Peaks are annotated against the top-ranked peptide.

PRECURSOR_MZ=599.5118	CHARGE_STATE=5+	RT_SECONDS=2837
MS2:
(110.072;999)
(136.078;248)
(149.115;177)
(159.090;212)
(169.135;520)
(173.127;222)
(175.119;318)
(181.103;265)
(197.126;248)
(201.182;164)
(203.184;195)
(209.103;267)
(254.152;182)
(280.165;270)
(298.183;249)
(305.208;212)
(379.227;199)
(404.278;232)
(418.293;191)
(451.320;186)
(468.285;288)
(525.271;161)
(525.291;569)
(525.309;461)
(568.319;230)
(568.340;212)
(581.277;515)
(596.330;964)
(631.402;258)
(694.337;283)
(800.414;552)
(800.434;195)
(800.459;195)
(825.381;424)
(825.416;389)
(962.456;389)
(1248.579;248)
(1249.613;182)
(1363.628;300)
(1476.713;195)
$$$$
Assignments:
ion	m/z
immonium H	110.07
b3	596.33
b2	525.29
y5	581.28
y7	825.38
y8	962.46
y1	175.12
y12	1363.63
b1	468.29
y19^3	694.34
internal-AH	209.10
immonium Y	136.08
y11	1248.58
a3	568.34
b5	800.43
y13	1476.71
ID: (itraq8)-YGAFGLPVTVAHLDGQTHMLFGSDR (prob. 99%)
Modifications: an iTRAQ 8-plex tag on the N-terminus | Formula: C128[13C]7H205N36[15N]O38S | Error: +1.8 ppm | Intensity explained: 51% | Protein match: DSBA-like thioredoxin domain-containing protein (GSTK1, A0ABI7Y9V5) | Protein's organism: Felis catus | Order taken from the database: F4-G5, P7-H12, G15-T17, M19-L20, F21-D24

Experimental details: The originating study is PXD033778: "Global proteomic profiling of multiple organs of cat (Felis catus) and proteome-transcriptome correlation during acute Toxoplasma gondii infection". Organism(s): Felis catus. Conditions of this sample: time: 7 days post-infection. The protease here was trypsin. Recorded on TripleTOF 5600.